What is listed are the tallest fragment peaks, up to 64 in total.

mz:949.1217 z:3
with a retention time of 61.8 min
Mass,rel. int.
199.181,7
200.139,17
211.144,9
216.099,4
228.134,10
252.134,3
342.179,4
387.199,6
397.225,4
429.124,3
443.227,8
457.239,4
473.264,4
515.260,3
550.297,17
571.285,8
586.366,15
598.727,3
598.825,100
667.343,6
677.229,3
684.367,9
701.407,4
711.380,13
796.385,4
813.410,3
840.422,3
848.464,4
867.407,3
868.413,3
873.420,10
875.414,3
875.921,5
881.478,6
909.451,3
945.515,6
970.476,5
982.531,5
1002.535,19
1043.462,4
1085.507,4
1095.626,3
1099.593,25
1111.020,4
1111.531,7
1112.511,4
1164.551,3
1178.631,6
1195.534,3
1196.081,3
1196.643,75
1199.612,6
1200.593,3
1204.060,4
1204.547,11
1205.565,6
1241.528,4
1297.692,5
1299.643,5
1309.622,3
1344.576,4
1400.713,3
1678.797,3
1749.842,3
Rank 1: NINTQIEDDSETSTTPPGPFDANLLR
Assignment confidence: very strong
Formula: C120H189N33O47; Theoretical neutral mass: 2844.3414 Da; Backbone bonds with an ion: 14 of 25; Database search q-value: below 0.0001; Neutral mass: 2844.343 Da
Annotation: y5+ = 586.366, y7+ = 848.464, y8+ = 945.515, y8++ = 473.264, y9+ = 1002.535, y10+ = 1099.593, y10++ = 550.297, y11+ = 1196.643, y11++ = 598.825, y12+ = 1297.692, y24++ = 1309.622, b2+ = 228.134, b3+ = 342.179, b4+ = 443.227, b5+ = 571.285, b6+ = 684.367, b7+ = 813.410, b9+ = 1043.462, y11-H2O+ = 1178.631, b6-NH3+ = 667.343, b7-NH3+ = 796.385, b11-H2O+ = 1241.528, a2+ = 200.139, internal NT = 216.099, internal PPG = 252.134, internal INTQ = 457.239

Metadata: Protein digestion was performed with trypsin. Dissociation method: HCD.